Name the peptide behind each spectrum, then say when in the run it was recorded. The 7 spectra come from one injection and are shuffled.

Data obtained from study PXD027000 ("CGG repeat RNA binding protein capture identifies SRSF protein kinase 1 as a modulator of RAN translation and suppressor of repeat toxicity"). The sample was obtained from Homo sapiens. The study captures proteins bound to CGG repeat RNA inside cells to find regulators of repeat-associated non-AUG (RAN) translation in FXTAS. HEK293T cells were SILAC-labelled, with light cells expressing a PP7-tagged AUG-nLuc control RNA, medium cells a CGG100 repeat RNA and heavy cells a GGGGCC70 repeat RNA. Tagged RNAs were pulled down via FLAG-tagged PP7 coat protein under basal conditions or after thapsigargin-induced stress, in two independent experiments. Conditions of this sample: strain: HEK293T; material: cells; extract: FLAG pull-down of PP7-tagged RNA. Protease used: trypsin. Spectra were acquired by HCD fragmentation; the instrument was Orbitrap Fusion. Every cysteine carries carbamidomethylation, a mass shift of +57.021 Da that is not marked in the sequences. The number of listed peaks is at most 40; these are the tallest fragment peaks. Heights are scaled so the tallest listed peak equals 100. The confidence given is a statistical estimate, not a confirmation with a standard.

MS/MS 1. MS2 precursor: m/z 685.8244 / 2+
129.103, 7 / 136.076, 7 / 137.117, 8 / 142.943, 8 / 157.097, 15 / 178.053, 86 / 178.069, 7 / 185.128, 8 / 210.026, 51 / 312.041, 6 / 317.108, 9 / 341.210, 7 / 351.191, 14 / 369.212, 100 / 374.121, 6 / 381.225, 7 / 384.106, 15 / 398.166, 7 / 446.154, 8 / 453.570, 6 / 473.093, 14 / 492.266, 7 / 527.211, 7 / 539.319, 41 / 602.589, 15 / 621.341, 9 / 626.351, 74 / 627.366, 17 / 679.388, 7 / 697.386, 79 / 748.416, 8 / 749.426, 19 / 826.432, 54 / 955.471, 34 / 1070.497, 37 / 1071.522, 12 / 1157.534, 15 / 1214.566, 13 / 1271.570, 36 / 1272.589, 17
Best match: VGGSDEEASGIPSR(+10)
Reliability: very high
Annotated peaks: 185.128: y1 +R(+10); 369.212: y3 +PS; 539.319: y5 +GI; 626.351: y6 +S; 697.386: y7 +A; 826.432: y8 +E; 955.471: y9 +E; 1070.497: y10 +D; 1157.534: y11 +S; 1214.566: y12 +G; 1271.570: y13 +G; 157.097: b2 +VG; 398.166: b5-H2O; 527.211: b6-H2O; 129.103: a2; 317.108: GGSD internal; 374.121: DEE internal
RT: 52.9 min

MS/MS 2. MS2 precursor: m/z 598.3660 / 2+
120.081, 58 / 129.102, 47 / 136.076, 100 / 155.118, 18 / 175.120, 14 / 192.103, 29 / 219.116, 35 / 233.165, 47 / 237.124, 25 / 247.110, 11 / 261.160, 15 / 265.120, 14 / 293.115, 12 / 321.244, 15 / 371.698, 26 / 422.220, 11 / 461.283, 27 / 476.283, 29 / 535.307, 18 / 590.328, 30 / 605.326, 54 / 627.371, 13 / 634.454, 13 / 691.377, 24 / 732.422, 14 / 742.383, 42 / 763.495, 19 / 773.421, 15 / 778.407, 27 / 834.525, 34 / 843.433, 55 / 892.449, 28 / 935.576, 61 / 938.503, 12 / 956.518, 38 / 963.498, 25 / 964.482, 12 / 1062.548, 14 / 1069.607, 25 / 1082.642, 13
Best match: LFTAESLIGLK(+4)
Reliability: very high
Annotated peaks: 321.244: y3 +GLK(+4); 763.495: y7; 834.525: y8 +A; 935.576: y9 +T; 1082.642: y10 +F; 261.160: b2 +LF; 233.165: a2; 120.081: imm F
RT: 130.7 min

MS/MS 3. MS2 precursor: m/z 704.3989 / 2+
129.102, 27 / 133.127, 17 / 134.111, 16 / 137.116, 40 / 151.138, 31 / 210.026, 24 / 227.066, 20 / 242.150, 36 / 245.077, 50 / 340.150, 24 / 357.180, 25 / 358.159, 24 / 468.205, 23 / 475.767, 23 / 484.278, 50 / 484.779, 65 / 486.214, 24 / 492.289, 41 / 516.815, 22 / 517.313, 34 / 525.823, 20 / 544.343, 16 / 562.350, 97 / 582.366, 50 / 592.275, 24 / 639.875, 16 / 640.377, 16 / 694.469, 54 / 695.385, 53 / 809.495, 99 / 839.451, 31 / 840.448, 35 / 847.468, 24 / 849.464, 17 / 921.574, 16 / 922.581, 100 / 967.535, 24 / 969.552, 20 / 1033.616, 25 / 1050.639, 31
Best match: EDLQLDK(+4)PASGVK(+4)
Reliability: very high
Annotated peaks: 151.138: y1 +K(+4); 562.350: y6; 694.469: y7 +K(+4); 809.495: y8 +D; 922.581: y9 +L; 1050.639: y10 +Q; 525.823: y10 2+; 582.366: y11 2+ +L; 639.875: y12 2+ +D; 245.077: b2 +ED; 358.159: b3 +L; 486.214: b4 +Q; 133.127: y1-H2O; 134.111: y1-NH3; 544.343: y6-H2O; 1033.616: y10-NH3; 516.815: y10-H2O 2+; 517.313: y10-NH3 2+; 227.066: b2-H2O; 340.150: b3-H2O; 468.205: b4-H2O; 242.150: LQ internal; 640.377: y12 2+ 13C
RT: 58.7 min

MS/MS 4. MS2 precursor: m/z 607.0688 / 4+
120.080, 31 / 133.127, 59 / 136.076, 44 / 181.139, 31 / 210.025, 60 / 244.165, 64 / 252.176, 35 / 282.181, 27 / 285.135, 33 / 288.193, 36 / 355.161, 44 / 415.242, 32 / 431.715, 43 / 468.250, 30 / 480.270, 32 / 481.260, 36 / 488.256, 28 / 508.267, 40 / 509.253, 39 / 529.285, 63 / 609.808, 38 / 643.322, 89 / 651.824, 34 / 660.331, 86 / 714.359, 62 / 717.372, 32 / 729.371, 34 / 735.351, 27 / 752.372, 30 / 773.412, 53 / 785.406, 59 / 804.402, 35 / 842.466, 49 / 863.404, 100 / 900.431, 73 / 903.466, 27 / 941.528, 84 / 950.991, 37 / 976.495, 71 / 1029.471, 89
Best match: QLFHPEQLITGK(+4)EDAANNYAR(+6)
Reliability: very high
Annotated peaks: 181.139: y1 +R(+6); 252.176: y2 +A; 415.242: y3 +Y; 529.285: y4 +N; 643.322: y5 +N; 714.359: y6 +A; 785.406: y7 +A; 900.431: y8 +D; 1029.471: y9 +E; 609.808: y11 2+ +GK(+4); 660.331: y12 2+ +T; 773.412: y14 2+ +LI; 752.372: b6; 651.824: y12-NH3 2+; 508.267: b4-H2O; 509.253: b4-NH3; 735.351: b6-NH3; 863.404: b7-NH3; 431.715: b7-H2O 2+; 976.495: b8-NH3; 488.256: b8-H2O 2+; 285.135: FH internal; 355.161: PEQ internal; 120.080: imm F; 136.076: imm Y
RT: 94.7 min

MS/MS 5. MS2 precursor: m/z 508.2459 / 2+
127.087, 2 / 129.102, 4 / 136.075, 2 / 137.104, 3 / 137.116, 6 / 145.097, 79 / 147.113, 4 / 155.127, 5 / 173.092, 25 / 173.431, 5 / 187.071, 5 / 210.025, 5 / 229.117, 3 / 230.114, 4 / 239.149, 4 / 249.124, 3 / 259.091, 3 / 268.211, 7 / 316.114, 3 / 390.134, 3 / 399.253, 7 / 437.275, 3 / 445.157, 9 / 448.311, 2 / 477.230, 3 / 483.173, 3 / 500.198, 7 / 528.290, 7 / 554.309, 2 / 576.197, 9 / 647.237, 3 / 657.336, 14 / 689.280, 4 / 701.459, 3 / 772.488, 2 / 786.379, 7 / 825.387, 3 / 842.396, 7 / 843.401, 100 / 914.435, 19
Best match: TAGEEEMIK(+8)
Reliability: very high
Annotated peaks: 155.127: y1 +K(+8); 268.211: y2 +I; 399.253: y3 +M; 528.290: y4 +E; 657.336: y5 +E; 786.379: y6 +E; 843.401: y7 +G; 914.435: y8 +A; 173.092: b2 +TA; 230.114: b3 +G; 137.116: y1-H2O; 825.387: y7-H2O; 145.097: a2; 187.071: GE internal; 259.091: EE internal; 316.114: GEE internal; 390.134: EEM internal; 445.157: GEEE internal
RT: 48.6 min

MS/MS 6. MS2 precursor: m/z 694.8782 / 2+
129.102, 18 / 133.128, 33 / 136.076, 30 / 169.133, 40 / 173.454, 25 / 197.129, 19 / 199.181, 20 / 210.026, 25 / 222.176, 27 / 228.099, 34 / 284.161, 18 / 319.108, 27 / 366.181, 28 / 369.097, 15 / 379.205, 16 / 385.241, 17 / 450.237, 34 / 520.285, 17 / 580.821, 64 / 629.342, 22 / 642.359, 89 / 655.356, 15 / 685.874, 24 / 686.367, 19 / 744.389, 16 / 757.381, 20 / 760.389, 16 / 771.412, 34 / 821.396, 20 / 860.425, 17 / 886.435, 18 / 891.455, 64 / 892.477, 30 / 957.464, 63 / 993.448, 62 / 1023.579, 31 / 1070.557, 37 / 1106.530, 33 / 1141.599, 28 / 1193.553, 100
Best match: LDHK(+4)FDLMYAK(+4)
Reliability: very high
Annotated peaks: 222.176: y2 +AK(+4); 385.241: y3 +Y; 744.389: y6 +DLM; 891.455: y7 +F; 1023.579: y8 +K(+4); 580.821: y9 2+ +H; 366.181: b3 +LDH; 760.389: b6 +K(+4)FD; 133.128: y1-H2O; 629.342: y10-H2O 2+; 685.874: precursor-H2O 2+; 686.367: precursor-NH3 2+; 136.076: imm Y
RT: 73.6 min

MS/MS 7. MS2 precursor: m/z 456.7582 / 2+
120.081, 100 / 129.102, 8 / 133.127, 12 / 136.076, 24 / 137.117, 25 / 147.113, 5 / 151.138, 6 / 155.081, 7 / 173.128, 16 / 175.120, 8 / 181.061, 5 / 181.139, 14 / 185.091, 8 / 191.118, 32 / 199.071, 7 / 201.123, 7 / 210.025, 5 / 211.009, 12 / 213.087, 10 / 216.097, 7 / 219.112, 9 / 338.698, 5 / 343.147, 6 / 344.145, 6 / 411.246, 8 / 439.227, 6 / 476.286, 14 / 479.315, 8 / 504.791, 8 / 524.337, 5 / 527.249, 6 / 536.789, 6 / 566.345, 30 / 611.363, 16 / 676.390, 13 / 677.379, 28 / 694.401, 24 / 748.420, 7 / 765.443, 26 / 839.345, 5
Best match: FAQSTNLK(+4)
Reliability: very high
Annotated peaks: 151.138: y1 +K(+4); 479.315: y4 +TNL; 566.345: y5 +S; 694.401: y6 +Q; 765.443: y7 +A; 219.112: b2 +FA; 133.127: y1-H2O; 676.390: y6-H2O; 677.379: y6-NH3; 338.698: y6-H2O 2+; 748.420: y7-NH3; 191.118: a2; 216.097: QS internal; 120.081: imm F
RT: 42.4 min